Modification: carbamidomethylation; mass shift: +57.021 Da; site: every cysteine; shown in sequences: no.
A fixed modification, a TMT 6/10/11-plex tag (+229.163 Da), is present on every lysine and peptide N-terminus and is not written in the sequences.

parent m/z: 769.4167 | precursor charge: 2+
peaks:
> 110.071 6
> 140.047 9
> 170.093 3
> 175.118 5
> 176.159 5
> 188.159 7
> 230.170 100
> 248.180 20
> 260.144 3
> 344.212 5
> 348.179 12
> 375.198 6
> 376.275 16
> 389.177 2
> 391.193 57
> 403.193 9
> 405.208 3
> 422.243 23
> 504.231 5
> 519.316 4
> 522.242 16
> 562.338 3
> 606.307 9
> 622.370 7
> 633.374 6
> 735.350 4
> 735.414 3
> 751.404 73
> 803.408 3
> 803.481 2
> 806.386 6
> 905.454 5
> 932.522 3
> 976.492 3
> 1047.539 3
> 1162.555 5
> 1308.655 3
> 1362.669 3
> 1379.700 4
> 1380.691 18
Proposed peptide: NFDEAVAAN(+0.98)K (strong, 90%)
Mods: deamidation on N9
Molecular formula: C62[13C]8H110N14[15N]2O22
Theoretical neutral mass: 1536.8190 Da
Mass error: -0.1 ppm
Explained intensity: 35%
Cleavages seen: 7 of 9
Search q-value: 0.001
Protein match: Protein disulfide-isomerase (NEMVEDRAFT_v1g118540, A7SHH5)
Organism: Nematostella vectensis
Observed mass: 1536.819 Da
Residues whose order the peaks leave open: F2-D3, A8-N9
Interpreted peaks: 230.170 (tag ion), 344.212 (b1), 376.275 (y1), 562.338 (y3), 606.307 (b3), 633.374 (y4), 735.350 (b4), 803.481 (y6), 806.386 (b5), 905.454 (b6), 932.522 (y7), 976.492 (b7), 1162.555 (b9)

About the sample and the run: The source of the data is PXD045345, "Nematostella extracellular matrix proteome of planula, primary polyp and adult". This one is from Nematostella vectensis. Sample conditions: material: decellularized mesoglea (extracellular matrix). enzyme=trypsin. MS used: Q Exactive.